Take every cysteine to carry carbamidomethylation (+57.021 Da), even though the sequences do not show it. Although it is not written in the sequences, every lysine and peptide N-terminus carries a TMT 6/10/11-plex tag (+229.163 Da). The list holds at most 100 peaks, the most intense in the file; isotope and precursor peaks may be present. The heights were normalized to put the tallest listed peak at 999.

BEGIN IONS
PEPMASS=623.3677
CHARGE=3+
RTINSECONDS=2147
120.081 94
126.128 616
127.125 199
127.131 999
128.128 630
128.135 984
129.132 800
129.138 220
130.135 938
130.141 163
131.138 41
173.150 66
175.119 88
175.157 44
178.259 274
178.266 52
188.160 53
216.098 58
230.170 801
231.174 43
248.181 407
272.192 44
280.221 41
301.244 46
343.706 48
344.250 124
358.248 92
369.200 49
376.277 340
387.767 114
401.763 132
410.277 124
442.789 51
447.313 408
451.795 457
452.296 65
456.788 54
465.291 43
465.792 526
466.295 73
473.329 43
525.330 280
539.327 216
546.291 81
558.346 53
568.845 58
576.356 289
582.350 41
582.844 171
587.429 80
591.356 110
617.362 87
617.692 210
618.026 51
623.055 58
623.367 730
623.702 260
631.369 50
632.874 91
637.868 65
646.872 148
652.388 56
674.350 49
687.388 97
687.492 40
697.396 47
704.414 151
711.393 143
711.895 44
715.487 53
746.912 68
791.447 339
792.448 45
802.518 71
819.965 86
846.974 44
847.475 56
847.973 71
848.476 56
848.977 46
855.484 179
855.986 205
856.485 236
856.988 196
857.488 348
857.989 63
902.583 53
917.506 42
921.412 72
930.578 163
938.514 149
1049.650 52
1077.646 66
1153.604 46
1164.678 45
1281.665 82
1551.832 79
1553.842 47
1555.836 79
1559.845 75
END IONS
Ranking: {"KGASQFSQEAK": 0.99}
PTMs: only the fixed ones
Calculated mass: 1867.0772 Da
Mass error: +2.2 ppm
Explained intensity: 71%
Precursor neutral mass: 1867.081 Da
Interpreted peaks: 127.131 reporter, 128.135 reporter, 130.135 reporter, 230.170 cleaved tag, 129.132 reporter, 623.367 parent^3+, 128.128 reporter, 126.128 reporter, 465.792 b5^2+, 447.313 y2, 376.277 y1, 791.447 y5, 576.356 y3, 623.702 parent^3+ iso1, 129.138 reporter, 539.327 b6^2+, 617.692 parent-NH3^3+, 127.125 reporter, 582.844 b7^2+, 130.141 reporter, 930.578 b5, 704.414 y4, 938.514 y6, 646.872 b8^2+, 711.393 b9^2+, 401.763 b4^2+, 687.388 y4-NH3, 120.081 immonium F, 358.248 b3^2+, 617.362 parent-H2O^3+, 1281.665 y10, 587.429 b1, 466.295 b5^2+ iso1, 802.518 b4, 746.912 b10^2+, 1077.646 b6, 637.868 b8-H2O^2+, 216.098 SQ internal, 456.788 b5-H2O^2+, 558.346 y3-H2O, 715.487 b3, 902.583 a5, 1049.650 a6, 618.026 parent-NH3^3+ iso1, 343.706 y4-H2O^2+, 1153.604 y8, 792.448 y5 iso1, 1164.678 b7, 711.895 b9^2+ iso1, 231.174 cleaved tag iso1, 131.138 reporter, 687.492 a3

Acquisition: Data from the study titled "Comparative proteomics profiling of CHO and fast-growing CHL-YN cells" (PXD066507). The sample originates from Cricetulus griseus. RIPA lysis, DTT/iodoacetamide, SP3 cleanup, on-bead trypsin digestion, TMT10plex labelling, pooling, basic reversed-phase fractionation into 24 fractions; nanoLC C18 90 min gradient, Orbitrap Fusion Lumos, data-dependent top-15 HCD MS2. Sample conditions: tmt channels: CHO-K1-IgG cells, CHL-YN-IgG cells, lung tissue (triplicates); fraction: 12. Protease: trypsin. Recorded with HCD fragmentation (instrument: Orbitrap Fusion Lumos).